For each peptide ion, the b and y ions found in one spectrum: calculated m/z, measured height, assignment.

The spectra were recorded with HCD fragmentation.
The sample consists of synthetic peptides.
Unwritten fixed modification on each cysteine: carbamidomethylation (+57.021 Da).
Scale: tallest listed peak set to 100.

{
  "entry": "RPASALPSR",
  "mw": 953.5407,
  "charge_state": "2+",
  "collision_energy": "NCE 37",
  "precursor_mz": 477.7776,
  "msms": {"175.119": [71.0, "y1+"], "254.161": [2.0, "b2+"], "262.151": [3.0, "y2+"], "298.679": [1.0, "b6++"], "325.198": [1.0, "b3+"], "359.204": [19.0, "y3+"], "390.722": [5.0, "b8++"], "399.727": [17.0, "y8++"], "472.288": [9.0, "y4+"], "483.267": [34.0, "b5+"], "543.325": [10.0, "y5+"], "596.352": [75.0, "b6+"], "630.357": [30.0, "y6+"], "693.404": [2.0, "b7+"], "701.394": [29.0, "y7+"], "780.436": [21.0, "b8+"], "798.447": [100.0, "y8+"]}
}

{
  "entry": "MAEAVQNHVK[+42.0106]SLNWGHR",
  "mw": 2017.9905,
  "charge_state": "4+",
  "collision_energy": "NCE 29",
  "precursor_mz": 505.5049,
  "msms": {"175.119": [23.0, "y1+"], "203.085": [48.0, "b2+"], "278.143": [3.0, "y4++"], "312.178": [5.0, "y2+"], "332.127": [14.0, "b3+"], "335.164": [5.0, "y5++"], "369.199": [57.0, "y3+"], "391.706": [4.0, "y6++"], "403.165": [5.0, "b4+"], "520.275": [5.0, "y8++"], "539.618": [11.0, "y13+++"], "555.279": [54.0, "y4+"], "563.297": [20.0, "y14+++"], "606.312": [5.0, "y15+++"], "629.991": [5.0, "y16+++"], "638.339": [22.0, "y10++"], "669.322": [44.0, "y5+"], "695.360": [38.0, "y11++"], "759.390": [52.0, "y12++"], "782.406": [6.0, "y6+"], "808.924": [47.0, "y13++"], "844.442": [100.0, "y14++"], "869.438": [26.0, "y7+"], "908.964": [6.0, "y15++"], "1039.543": [18.0, "y8+"], "1138.612": [6.0, "y9+"]}
}

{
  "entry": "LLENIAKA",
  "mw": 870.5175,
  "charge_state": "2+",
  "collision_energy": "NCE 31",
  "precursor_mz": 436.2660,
  "msms": {"218.150": [61.0, "y2+"], "227.175": [44.0, "b2+"], "289.187": [56.0, "y3+"], "356.218": [3.0, "b3+"], "379.724": [2.0, "y7++"], "402.271": [13.0, "y4+"], "470.261": [18.0, "b4+"], "516.314": [26.0, "y5+"], "583.345": [2.0, "b5+"], "645.357": [100.0, "y6+"], "758.441": [57.0, "y7+"]}
}

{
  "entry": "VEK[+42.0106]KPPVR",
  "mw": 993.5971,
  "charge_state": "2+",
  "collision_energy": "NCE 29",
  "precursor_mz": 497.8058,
  "msms": {"175.119": [10.0, "y1+"], "229.118": [12.0, "b2+"], "371.240": [2.0, "y3+"], "383.750": [45.0, "y6++"], "399.224": [31.0, "b3+"], "448.272": [22.0, "y7++"], "468.293": [100.0, "y4+"], "527.319": [1.0, "b4+"], "596.388": [32.0, "y5+"], "766.493": [29.0, "y6+"], "895.536": [5.0, "y7+"]}
}

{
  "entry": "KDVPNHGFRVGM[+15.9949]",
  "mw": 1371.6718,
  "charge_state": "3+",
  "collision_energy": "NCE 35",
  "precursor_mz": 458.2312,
  "msms": {"166.053": [30.0, "y1+"], "223.075": [8.0, "y2+"], "244.129": [7.0, "b2+"], "322.143": [4.0, "y3+"], "343.198": [19.0, "b3+"], "346.180": [7.0, "b6++"], "374.690": [3.0, "b7++"], "410.200": [56.0, "y7++"], "448.225": [3.0, "b8++"], "467.222": [13.0, "y8++"], "478.244": [7.0, "y4+"], "515.748": [100.0, "y9++"], "554.293": [18.0, "b5+"], "565.282": [21.0, "y10++"], "622.796": [25.0, "y11++"], "625.313": [19.0, "y5+"], "682.334": [75.0, "y6+"], "819.393": [13.0, "y7+"], "933.436": [4.0, "y8+"], "1030.489": [6.0, "y9+"]}
}

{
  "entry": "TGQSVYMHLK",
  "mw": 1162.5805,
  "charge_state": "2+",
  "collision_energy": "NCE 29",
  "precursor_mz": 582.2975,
  "msms": {"147.113": [12.0, "y1+"], "159.076": [20.0, "b2+"], "260.197": [13.0, "y2+"], "287.135": [22.0, "b3+"], "346.183": [2.0, "y5++"], "374.167": [9.0, "b4+"], "395.718": [1.0, "y6++"], "397.256": [23.0, "y3+"], "439.234": [2.0, "y7++"], "503.263": [8.0, "y8++"], "528.296": [24.0, "y4+"], "531.774": [12.0, "y9++"], "636.299": [1.0, "b6+"], "691.360": [74.0, "y5+"], "790.428": [34.0, "y6+"], "877.460": [100.0, "y7+"], "904.398": [5.0, "b8+"], "1005.519": [7.0, "y8+"], "1017.482": [2.0, "b9+"], "1062.540": [7.0, "y9+"]}
}

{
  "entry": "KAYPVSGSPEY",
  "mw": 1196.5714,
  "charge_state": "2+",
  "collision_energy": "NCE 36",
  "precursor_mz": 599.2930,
  "msms": {"182.081": [100.0, "y1+"], "200.139": [7.0, "b2+"], "280.166": [3.0, "b5++"], "311.124": [9.0, "y2+"], "363.203": [41.0, "b3+"], "395.708": [3.0, "b8++"], "408.177": [73.0, "y3+"], "460.255": [12.0, "b4+"], "495.209": [4.0, "y4+"], "559.324": [39.0, "b5+"], "646.356": [20.0, "b6+"], "703.377": [26.0, "b7+"], "790.409": [91.0, "b8+"], "835.383": [6.0, "y8+"], "887.462": [3.0, "b9+"], "1016.505": [28.0, "b10+"]}
}

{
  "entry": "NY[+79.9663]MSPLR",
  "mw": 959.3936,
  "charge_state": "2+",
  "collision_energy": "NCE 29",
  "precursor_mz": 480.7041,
  "msms": {"175.119": [24.0, "y1+"], "288.203": [4.0, "y2+"], "358.080": [51.0, "b2+"], "385.256": [55.0, "y3+"], "472.288": [70.0, "y4+"], "489.120": [9.0, "b3+"], "576.152": [3.0, "b4+"], "603.328": [100.0, "y5+"], "846.358": [46.0, "y6+"]}
}

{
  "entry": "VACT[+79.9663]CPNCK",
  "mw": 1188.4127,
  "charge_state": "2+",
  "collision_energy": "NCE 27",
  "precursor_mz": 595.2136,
  "msms": {"147.113": [7.0, "y1+"], "171.113": [48.0, "b2+"], "307.143": [12.0, "y2+"], "331.143": [30.0, "b3+"], "421.186": [5.0, "y3+"], "510.161": [100.0, "y7++"], "512.157": [3.0, "b4+"], "518.239": [78.0, "y4+"], "545.679": [78.0, "y8++"], "672.188": [3.0, "b5+"], "678.270": [43.0, "y5+"], "859.284": [19.0, "y6+"], "883.284": [4.0, "b7+"], "1019.314": [40.0, "y7+"], "1043.314": [3.0, "b8+"], "1090.352": [23.0, "y8+"]}
}

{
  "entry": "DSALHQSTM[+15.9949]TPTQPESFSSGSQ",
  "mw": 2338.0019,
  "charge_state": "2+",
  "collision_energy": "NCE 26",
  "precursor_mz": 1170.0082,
  "msms": {"147.076": [8.0, "y1+"], "234.108": [5.0, "y2+"], "291.130": [3.0, "y3+"], "378.162": [6.0, "y4+"], "465.194": [16.0, "y5+"], "524.246": [4.0, "b5+"], "612.262": [15.0, "y6+"], "652.305": [7.0, "b6+"], "699.294": [16.0, "y7+"], "739.337": [5.0, "b7+"], "840.385": [5.0, "b8+"], "925.390": [100.0, "y9+"], "987.420": [11.0, "b9+"], "1053.448": [8.0, "y10+"], "1088.468": [27.0, "b10+"], "1251.549": [15.0, "y12+"], "1286.568": [5.0, "b12+"], "1414.627": [31.0, "b13+"]}
}

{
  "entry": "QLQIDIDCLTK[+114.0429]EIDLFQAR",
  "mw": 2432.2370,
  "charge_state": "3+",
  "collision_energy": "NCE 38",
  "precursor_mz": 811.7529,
  "msms": {"175.119": [25.0, "y1+"], "242.150": [43.0, "b2+"], "246.156": [19.0, "y2+"], "370.208": [25.0, "b3+"], "374.215": [25.0, "y3+"], "483.293": [3.0, "b4+"], "521.283": [47.0, "y4+"], "598.320": [5.0, "b5+"], "634.367": [100.0, "y5+"], "667.857": [6.0, "y10++"], "749.394": [99.0, "y6+"], "804.414": [1.0, "y12++"], "826.430": [2.0, "b7+"], "862.478": [77.0, "y7+"], "975.983": [3.0, "y15++"], "991.521": [93.0, "y8+"], "1200.593": [3.0, "b10+"], "1233.659": [38.0, "y9+"], "1334.706": [45.0, "y10+"], "1447.790": [13.0, "y11+"], "1607.821": [5.0, "y12+"], "1722.848": [7.0, "y13+"]}
}

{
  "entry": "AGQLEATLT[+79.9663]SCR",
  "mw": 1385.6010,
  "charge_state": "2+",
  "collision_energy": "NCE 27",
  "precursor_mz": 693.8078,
  "msms": {"129.066": [18.0, "b2+"], "175.119": [14.0, "y1+"], "257.124": [90.0, "b3+"], "335.150": [10.0, "y2+"], "370.208": [37.0, "b4+"], "422.182": [26.0, "y3+"], "499.251": [32.0, "b5+"], "570.288": [13.0, "b6+"], "603.196": [18.0, "y4+"], "671.336": [16.0, "b7+"], "716.280": [19.0, "y5+"], "817.327": [46.0, "y6+"], "888.365": [100.0, "y7+"], "1017.407": [60.0, "y8+"], "1130.491": [49.0, "y9+"]}
}